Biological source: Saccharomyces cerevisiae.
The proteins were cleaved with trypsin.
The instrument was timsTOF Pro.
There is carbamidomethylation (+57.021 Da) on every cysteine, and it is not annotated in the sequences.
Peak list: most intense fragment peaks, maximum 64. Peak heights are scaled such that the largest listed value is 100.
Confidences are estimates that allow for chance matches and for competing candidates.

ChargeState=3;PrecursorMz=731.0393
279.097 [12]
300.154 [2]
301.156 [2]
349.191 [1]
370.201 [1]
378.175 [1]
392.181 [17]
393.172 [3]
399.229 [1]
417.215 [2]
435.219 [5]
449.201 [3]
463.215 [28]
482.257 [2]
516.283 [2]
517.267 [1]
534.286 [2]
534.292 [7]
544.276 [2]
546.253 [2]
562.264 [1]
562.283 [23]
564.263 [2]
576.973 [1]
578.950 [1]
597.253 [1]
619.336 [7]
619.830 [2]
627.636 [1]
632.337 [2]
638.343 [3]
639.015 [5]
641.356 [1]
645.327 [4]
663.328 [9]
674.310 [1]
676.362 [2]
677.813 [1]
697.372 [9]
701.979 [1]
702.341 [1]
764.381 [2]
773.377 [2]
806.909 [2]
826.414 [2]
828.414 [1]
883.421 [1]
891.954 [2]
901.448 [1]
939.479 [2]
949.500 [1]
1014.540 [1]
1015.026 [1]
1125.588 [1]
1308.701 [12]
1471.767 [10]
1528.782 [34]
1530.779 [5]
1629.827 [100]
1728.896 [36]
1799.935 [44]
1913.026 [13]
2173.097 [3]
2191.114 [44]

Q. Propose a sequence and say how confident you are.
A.
#1 YDIAVTGYALNALEGHSQLR	99%

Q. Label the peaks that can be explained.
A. 279.097 is b2; 300.154 is int. DIA; 349.191 is y6²⁺; 392.181 is b3; 399.229 is y3-NH3; 463.215 is b4; 534.292 is a5; 544.276 is b5-H2O; 562.283 is b5; 619.336 is y11²⁺; 638.343 is y18³⁺; 645.327 is b6-H2O; 663.328 is b6; 697.372 is y6; 702.341 is b7-H2O; 806.909 is y15-NH3²⁺; 826.414 is y7; 883.421 is b8; 891.954 is y17-NH3²⁺; 1014.540 is y19²⁺; 1308.701 is y12; 1471.767 is y13; 1528.782 is y14; 1629.827 is y15; 1728.896 is y16; 1799.935 is y17; 1913.026 is y18; 2191.114 is parent